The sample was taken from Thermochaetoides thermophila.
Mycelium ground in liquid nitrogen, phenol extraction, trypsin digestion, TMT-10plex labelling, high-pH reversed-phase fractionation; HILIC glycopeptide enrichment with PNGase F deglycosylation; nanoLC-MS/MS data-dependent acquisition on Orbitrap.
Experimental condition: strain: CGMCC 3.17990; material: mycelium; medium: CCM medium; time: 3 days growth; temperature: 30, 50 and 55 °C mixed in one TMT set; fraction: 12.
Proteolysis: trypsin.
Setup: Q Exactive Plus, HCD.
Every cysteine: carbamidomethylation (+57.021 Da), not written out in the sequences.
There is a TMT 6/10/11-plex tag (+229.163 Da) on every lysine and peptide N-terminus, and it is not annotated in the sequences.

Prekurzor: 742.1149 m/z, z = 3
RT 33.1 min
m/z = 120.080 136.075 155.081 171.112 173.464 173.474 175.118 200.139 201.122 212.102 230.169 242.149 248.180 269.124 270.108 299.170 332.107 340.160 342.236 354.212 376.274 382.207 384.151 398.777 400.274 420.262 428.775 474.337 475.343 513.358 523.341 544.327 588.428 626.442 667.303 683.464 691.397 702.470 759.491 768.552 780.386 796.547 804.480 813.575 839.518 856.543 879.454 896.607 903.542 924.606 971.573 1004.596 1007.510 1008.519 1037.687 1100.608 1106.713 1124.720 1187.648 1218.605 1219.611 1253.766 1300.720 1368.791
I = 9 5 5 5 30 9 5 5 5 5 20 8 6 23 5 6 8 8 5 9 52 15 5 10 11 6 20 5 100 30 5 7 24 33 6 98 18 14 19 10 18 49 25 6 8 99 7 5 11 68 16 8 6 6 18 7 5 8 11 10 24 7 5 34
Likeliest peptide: GLILGLQLSEDPGNIVK
Confidence: 0.99
Mods: only the fixed ones
Error: -0.7 ppm
Intensity explained: 76%
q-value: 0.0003
Protein's organism: Chaetomium thermophilum
Explained peaks: 475.343 y2+ | 856.543 y6+ | 683.464 b5+ | 924.606 b7+ | 376.274 y1+ | 796.547 b6+ | 1368.791 b11+ | 626.442 b4+ | 513.358 b3+ | 588.428 y3+ | 269.124 internal-PGN | 428.775 y6++ | 230.169 tag ion | 759.491 y5+ | 1037.687 b8+ | 971.573 y7+ | 382.207 internal-PGNI | 702.470 y4+ | 400.274 b2+ | 1187.648 y9+ | 768.552 a6+ | 332.107 internal-SED | 1124.720 b9+ | 839.518 y6-NH3+ | 242.149 internal-LQ | 1253.766 b10+ | 1100.608 y8+ | 299.170 internal-GLQ | 420.262 y6-NH3++ | 896.607 a7+ | 1300.720 y10+ | 201.122 internal-LS | 1106.713 b9-H2O+ | 171.112 internal-LG | 270.108 internal-DPG | 384.151 internal-DPGN | 155.081 internal-PG